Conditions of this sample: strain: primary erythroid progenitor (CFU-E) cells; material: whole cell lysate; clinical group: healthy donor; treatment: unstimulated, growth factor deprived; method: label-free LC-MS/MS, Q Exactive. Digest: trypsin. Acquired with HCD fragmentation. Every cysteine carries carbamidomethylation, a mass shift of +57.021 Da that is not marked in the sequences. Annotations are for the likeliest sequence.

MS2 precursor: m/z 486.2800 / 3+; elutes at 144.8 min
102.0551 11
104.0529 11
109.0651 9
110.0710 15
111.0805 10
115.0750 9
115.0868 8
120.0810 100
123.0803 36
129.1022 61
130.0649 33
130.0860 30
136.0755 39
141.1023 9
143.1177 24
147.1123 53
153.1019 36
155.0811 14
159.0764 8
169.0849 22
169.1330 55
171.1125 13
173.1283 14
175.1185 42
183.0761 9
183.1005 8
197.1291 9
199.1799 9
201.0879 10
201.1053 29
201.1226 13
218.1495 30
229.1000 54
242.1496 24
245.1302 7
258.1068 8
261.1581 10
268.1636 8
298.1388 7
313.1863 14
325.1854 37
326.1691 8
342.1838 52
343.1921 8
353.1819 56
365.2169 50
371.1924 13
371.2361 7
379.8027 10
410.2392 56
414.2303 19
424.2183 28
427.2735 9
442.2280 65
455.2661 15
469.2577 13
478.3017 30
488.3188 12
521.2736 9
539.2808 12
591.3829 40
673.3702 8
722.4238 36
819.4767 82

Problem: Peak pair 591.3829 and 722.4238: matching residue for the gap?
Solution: Here the gap is 131.0409, a match for methionine (M) with its residue mass of 131.0405.

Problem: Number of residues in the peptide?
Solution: Peptide length = 14 residues.

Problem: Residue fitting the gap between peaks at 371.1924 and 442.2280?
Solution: Here the gap is 71.0356, a match for alanine (A) with its residue mass of 71.0371.

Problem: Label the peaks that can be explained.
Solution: y1+ at 147.1123, y2+ at 218.1495, y3+ at 365.2169, y4+ at 478.3017, y5+ at 591.3829, y6+ at 722.4238, y7+ at 819.4767, y7++ at 410.2392, b2+ at 201.0879, b3+ at 258.1068, b4+ at 371.1924, b5+ at 442.2280, b6+ at 539.2808, y1-H2O+ at 129.1022, y1-NH3+ at 130.0860, y2-NH3+ at 201.1226, b2-H2O+ at 183.0761, b4-H2O+ at 353.1819, b5-H2O+ at 424.2183, b6-H2O+ at 521.2736, a1+ at 102.0551, a5+ at 414.2303, int. GL-CO at 143.1177, int. PV-CO at 169.1330, int. GL at 171.1125, int. PV at 197.1291, int. PM-CO at 201.1053, int. PM at 229.1000, int. AGL at 242.1496, int. MI at 245.1302, int. IF at 261.1581, int. APV at 268.1636, int. AGLA at 313.1863, int. PMI at 342.1838, int. PMII at 455.2661, int. PMIIFA at 673.3702, immonium M at 104.0529, immonium F at 120.0810

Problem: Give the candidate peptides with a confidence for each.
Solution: EAGLAPVPMIIFAK - 99%